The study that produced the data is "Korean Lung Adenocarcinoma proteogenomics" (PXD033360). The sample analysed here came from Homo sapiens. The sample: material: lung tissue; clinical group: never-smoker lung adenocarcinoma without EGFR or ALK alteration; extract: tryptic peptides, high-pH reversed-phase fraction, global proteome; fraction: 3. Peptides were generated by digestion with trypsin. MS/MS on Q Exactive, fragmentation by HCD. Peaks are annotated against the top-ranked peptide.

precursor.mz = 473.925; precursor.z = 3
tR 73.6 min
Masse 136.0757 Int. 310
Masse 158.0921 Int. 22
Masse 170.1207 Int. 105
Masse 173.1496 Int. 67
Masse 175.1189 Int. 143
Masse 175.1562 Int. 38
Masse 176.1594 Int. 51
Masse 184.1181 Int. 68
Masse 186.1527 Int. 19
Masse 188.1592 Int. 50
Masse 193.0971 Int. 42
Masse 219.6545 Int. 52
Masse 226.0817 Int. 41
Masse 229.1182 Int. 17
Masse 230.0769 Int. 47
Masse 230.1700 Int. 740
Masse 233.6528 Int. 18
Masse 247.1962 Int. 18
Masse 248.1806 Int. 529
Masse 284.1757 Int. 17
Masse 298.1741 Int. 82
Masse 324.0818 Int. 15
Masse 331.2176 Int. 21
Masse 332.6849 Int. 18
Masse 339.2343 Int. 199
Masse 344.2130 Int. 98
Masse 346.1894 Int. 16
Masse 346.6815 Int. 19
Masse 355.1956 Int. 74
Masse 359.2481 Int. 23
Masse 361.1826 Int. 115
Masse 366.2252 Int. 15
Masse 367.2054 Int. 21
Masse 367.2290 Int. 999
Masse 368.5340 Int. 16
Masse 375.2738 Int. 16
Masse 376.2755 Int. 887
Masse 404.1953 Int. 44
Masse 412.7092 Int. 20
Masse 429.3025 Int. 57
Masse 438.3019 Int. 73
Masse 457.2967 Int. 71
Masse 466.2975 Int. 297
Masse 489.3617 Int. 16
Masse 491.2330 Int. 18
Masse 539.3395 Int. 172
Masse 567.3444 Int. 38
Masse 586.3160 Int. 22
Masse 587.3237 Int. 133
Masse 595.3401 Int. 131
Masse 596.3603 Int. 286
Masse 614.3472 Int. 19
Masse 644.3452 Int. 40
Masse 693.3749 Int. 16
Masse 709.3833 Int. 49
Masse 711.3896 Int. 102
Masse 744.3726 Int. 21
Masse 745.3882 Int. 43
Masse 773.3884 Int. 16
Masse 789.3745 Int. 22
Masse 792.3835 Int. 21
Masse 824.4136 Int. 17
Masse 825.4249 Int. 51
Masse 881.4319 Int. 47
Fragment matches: 376.2755 [y1 +K[+229.1629]]; 539.3395 [y2 +Y]; 596.3603 [y3 +G]; 711.3896 [y4 +D]; 825.4249 [y5 +N]; 367.2290 [b1 +[+229.1629]-H]; 184.1181 [b1^2+]; 466.2975 [b2 +V]; 233.6528 [b2^2+]; 595.3401 [b3 +E]; 298.1741 [b3^2+]; 709.3833 [b4 +N]; 355.1956 [b4^2+]; 824.4136 [b5 +D]; 412.7092 [b5^2+]; 881.4319 [b6 +G]; 359.2481 [y1-17]; 693.3749 [y4-18]; 346.1894 [b4-18^2+]; 346.6815 [b4-17^2+]; 404.1953 [b5-17^2+]; 339.2343 [a1]; 438.3019 [a2]; 567.3444 [a3]; 229.1182 [int. VE]; 230.0769 [int. ND]; 136.0757 [immonium Y]; 230.1700 [whole tag]
Candidates, best first:
1) [+229.1629]-HVENDGYK[+229.1629] 0.99
Intensity explained: 70%
Backbone bonds with an ion: 7 of 7
Protein match: Phosphomannomutase 2 (PMM2, O15305)
Protein positions: 195-202
Precursor neutral mass: 1418.753 Da
Residues the ladder does not order: none